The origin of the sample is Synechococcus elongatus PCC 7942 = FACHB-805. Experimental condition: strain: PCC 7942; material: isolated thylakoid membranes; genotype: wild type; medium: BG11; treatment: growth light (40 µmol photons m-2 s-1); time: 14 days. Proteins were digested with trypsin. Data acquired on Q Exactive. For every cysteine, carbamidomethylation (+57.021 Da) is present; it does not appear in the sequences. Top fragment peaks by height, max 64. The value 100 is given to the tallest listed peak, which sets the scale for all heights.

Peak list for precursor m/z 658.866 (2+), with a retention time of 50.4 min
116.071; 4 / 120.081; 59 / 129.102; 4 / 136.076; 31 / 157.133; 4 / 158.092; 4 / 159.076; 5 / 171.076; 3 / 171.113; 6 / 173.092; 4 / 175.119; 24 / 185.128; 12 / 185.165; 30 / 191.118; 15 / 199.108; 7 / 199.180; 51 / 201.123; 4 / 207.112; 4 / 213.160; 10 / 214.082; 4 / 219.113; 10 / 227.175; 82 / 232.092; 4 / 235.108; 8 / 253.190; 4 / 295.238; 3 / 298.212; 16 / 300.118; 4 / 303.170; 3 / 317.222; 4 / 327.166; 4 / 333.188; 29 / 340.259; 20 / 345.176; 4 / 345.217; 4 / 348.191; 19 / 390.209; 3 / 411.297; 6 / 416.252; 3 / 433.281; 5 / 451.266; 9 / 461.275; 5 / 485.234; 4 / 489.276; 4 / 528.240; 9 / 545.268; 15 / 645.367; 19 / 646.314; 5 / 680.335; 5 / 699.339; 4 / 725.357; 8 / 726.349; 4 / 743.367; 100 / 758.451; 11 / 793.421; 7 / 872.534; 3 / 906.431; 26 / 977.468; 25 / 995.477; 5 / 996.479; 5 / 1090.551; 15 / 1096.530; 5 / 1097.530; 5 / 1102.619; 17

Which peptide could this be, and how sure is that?
LLLAYPTPDSAR (confidence 0.99)

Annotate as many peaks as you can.
175.119 -> y1+ | 333.188 -> y3+ | 545.268 -> y5+ | 646.314 -> y6+ | 743.367 -> y7+ | 906.431 -> y8+ | 977.468 -> y9+ | 1090.551 -> y10+ | 227.175 -> b2+ | 340.259 -> b3+ | 411.297 -> b4+ | 158.092 -> y1-NH3+ | 528.240 -> y5-NH3+ | 725.357 -> y7-H2O+ | 199.180 -> a2+ | 157.133 -> int. LA-CO | 159.076 -> int. SA | 171.113 -> int. PT-CO | 185.128 -> int. LA | 199.108 -> int. PT | 207.112 -> int. AY-CO | 235.108 -> int. AY | 298.212 -> int. LLA | 300.118 -> int. PDS | 348.191 -> int. LAY | 461.275 -> int. LLAY | 136.076 -> immonium Y